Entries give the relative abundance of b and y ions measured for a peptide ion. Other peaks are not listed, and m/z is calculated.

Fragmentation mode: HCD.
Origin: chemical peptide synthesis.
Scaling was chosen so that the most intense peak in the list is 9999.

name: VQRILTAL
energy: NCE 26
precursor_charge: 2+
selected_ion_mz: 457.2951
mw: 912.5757
peaks:
  132.10: 9999  # y1
  203.14: 8466  # y2
  228.13: 1960  # b2
  249.16: 256  # b4^2+
  304.19: 1854  # y3
  305.71: 604  # b5^2+
  356.23: 2411  # b6^2+
  384.24: 1482  # b3
  391.75: 2315  # b7^2+
  407.76: 95  # y7^2+
  417.27: 248  # y4
  497.32: 1605  # b4
  530.35: 88  # y5
  610.40: 6298  # b5
  686.46: 2737  # y6
  711.45: 8070  # b6
  782.49: 9901  # b7
  814.51: 1727  # y7

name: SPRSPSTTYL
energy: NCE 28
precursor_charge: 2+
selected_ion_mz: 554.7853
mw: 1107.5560
peaks:
  132.10: 1077  # y1
  185.09: 209  # b2
  263.14: 41  # b5^2+
  295.17: 4836  # y2
  306.66: 126  # b6^2+
  341.19: 214  # b3
  357.18: 112  # b7^2+
  396.21: 227  # y3
  407.71: 917  # b8^2+
  428.23: 290  # b4
  489.24: 713  # b9^2+
  497.26: 38  # y4
  525.28: 169  # b5
  612.31: 791  # b6
  681.35: 71  # y6
  713.36: 2051  # b7
  768.38: 95  # y7
  814.41: 9999  # b8
  924.48: 86  # y8
  977.47: 2453  # b9

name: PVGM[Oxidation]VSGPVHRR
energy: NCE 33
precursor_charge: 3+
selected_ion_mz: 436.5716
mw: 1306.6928
peaks:
  175.12: 4233  # y1
  197.13: 2558  # b2
  254.15: 1010  # b3
  332.70: 320  # y5^2+
  361.21: 828  # y6^2+
  404.73: 2558  # y7^2+
  454.26: 2104  # y8^2+
  468.28: 307  # y3
  500.25: 625  # b5
  527.78: 817  # y9^2+
  556.29: 9999  # y10^2+
  605.83: 4692  # y11^2+
  721.42: 371  # y6
  808.45: 506  # y7

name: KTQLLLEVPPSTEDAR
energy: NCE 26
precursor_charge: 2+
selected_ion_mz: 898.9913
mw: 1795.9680
peaks:
  175.12: 234  # y1
  246.16: 1376  # y2
  358.21: 166  # b3
  361.18: 175  # y3
  471.29: 597  # b4
  584.38: 1438  # b5
  697.46: 1236  # b6
  826.50: 1214  # b7
  872.41: 9999  # y8
  925.57: 5268  # b8
  971.48: 1708  # y9
  1100.52: 1780  # y10
  1213.61: 1882  # y11
  1326.69: 751  # y12